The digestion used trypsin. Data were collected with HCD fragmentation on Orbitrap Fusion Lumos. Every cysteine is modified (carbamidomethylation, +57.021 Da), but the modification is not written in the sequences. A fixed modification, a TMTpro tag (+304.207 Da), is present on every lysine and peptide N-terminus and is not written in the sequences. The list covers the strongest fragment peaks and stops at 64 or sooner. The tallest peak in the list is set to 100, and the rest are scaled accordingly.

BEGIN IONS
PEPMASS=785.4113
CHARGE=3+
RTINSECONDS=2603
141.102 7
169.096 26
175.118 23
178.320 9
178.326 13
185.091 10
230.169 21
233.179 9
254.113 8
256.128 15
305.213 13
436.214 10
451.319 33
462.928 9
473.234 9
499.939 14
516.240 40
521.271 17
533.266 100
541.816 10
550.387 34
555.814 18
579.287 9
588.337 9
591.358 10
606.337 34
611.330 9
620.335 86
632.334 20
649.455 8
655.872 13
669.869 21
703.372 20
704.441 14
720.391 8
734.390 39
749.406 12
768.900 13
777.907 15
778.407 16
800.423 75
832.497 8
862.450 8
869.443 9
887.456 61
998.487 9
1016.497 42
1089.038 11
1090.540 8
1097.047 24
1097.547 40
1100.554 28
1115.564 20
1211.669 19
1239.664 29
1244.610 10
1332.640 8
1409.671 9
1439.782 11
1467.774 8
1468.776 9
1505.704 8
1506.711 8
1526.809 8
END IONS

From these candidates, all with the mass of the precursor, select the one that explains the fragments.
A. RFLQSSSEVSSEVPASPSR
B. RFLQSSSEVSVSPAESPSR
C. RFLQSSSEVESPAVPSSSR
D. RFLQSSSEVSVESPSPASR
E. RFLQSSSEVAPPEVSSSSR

Answer: C
How many b and y ions does each candidate match? 10 for A, 10 for B, 18 for C, 10 for D and 12 for E.

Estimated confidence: near certain
Peaks accounted for:
ion	m/z
internal PA-CO	141.10
internal PA	169.10
y(1)	175.12
internal SP	185.09
internal SPA	256.13
intact tag	305.21
y(4)	436.21
y(5)-NH3	516.24
y(5)	533.27
b(7)^2	555.81
b(2)-NH3	591.36
b(8)-H2O^2	611.33
b(8)^2	620.34
y(6)	632.33
b(9)^2	669.87
y(7)	703.37
b(3)-NH3	704.44
b(10)^2	734.39
b(11)-H2O^2	768.90
b(11)^2	777.91
b(11)^2 iso1	778.41
y(8)	800.42
b(4)-NH3	832.50
y(9)-H2O	869.44
y(9)	887.46
y(10)-H2O	998.49
y(10)	1016.50
y(11)-H2O	1097.55
y(11)	1115.56
a(8)	1211.67
b(8)	1239.66
y(12)	1244.61
a(10)	1439.78
b(10)	1467.77
b(10) iso1	1468.78
y(15)	1505.70
y(15) iso1	1506.71